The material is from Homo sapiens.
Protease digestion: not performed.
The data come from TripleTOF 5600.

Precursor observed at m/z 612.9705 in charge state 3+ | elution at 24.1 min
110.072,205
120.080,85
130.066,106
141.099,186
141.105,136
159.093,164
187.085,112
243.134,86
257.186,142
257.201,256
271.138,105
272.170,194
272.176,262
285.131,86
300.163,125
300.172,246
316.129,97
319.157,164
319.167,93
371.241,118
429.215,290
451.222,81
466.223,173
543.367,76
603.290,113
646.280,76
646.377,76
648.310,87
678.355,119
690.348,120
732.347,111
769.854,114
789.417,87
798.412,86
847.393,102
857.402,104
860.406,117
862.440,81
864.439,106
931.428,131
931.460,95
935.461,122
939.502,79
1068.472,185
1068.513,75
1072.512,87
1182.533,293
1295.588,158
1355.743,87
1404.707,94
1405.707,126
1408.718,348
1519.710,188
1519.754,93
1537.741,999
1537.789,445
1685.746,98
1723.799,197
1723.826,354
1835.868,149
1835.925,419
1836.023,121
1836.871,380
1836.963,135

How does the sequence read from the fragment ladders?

With a charge of 3+, the precursor at m/z 612.9705 amounts to 1835.890 Da as a neutral molecule.

y ladder as read from the C-terminus, with water plus a proton (19.018) as the base:
y ion 319.157: +300.139 = a gap that fits H + Y, or N + W (order open)
y ion 466.223: +147.066 = F
y ion 603.290: +137.067 = H
y ion 732.347: +129.057 = E
y ion 860.406: +128.059 = Q
y ion 931.428: +71.022 = A
y ion 1068.472: +137.044 = H
y ion 1182.533: +114.061 = N
y ion 1408.718: +226.185 = a mass that would fit L/I + L/I
y ion 1537.741: +129.023 = E
y ion 1723.826: +186.085 = W
MH+ - last y ion: 113.07 = L/I

Here is the b series, read from the N-terminus and starting from a proton (1.007):
b2 300.172: +299.165 = a gap that fits L/I + W (order open)
b3 429.215: +129.043 = E

Combined: LWE<226.185>NHAQEHF<300.139>. These steps give only the mass of each gap. Any L could be I.

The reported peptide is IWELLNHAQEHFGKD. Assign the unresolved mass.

- LL: calculated 226.168, observed 226.185
- GKD: calculated 300.143, observed 300.139
Peptide mass: 1835.895 Da (calculated).

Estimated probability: 0.99
Matched peaks:
y3 +GKD 319.157
y4 +F 466.223
y5 +H 603.290
y6 +E 732.347
y7 +Q 860.406
y8 +A 931.428
y9 +H 1068.472
y10 +N 1182.533
y11 +L 1295.588
y11 2+ 648.310
y12 +L 1408.718
y13 +E 1537.741
y14 +W 1723.826
y14 2+ 862.440
b2 +IW 300.172
b3 +E 429.215
y13-H2O 1519.710
a2 272.176
internal EL 243.134
internal HF 285.131
internal WE 316.129
Imm-H 110.072
Imm-F 120.080
Imm-W 159.093